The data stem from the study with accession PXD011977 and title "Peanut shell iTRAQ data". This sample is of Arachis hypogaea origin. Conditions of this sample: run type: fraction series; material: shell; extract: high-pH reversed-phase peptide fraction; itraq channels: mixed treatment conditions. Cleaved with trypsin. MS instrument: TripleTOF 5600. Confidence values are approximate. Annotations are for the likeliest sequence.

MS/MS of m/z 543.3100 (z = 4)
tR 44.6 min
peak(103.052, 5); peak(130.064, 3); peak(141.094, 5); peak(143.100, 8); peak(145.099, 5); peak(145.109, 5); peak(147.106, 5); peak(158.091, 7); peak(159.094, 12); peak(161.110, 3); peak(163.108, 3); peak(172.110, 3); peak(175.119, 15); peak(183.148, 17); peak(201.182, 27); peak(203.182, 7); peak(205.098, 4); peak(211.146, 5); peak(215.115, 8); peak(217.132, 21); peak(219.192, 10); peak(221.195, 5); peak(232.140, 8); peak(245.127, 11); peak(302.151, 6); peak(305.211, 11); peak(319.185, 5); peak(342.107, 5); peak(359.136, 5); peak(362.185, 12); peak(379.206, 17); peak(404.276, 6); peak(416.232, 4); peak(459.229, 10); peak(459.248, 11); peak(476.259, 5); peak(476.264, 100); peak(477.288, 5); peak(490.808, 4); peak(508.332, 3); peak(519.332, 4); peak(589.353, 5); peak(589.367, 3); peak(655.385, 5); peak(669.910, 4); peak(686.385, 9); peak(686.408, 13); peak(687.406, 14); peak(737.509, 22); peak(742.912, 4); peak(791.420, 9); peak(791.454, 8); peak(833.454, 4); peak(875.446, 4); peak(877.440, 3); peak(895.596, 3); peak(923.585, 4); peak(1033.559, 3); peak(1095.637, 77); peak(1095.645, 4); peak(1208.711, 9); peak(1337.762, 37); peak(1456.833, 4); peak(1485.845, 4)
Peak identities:
mz,ion
175.12,y1
232.14,y2
379.21,y3
476.26,y4
589.35,y5
686.41,y6
833.45,y7
737.51,b1
923.59,b2
490.81,b3^2
1095.64,b4
1208.71,b5
1337.76,b6
742.91,b7^2
791.45,b8^2
158.09,y1-NH3
215.12,y2-NH3
362.19,y3-NH3
459.23,y4-NH3
895.60,a2
205.10,FG internal
217.13,FP-CO internal
245.13,FP internal
302.15,PFG internal
359.14,WGD internal
159.09,immonium W
305.21,intact tag
Candidate: (itraq8)-K(itraq8)WGDIEFPLPFGR
Chance of being right: 99%
Modifications: an iTRAQ 8-plex tag on the N-terminus and an iTRAQ 8-plex tag on K1
Mass error: -4.0 ppm
Bond coverage: 12 of 12
Precursor neutral mass: 2169.211 Da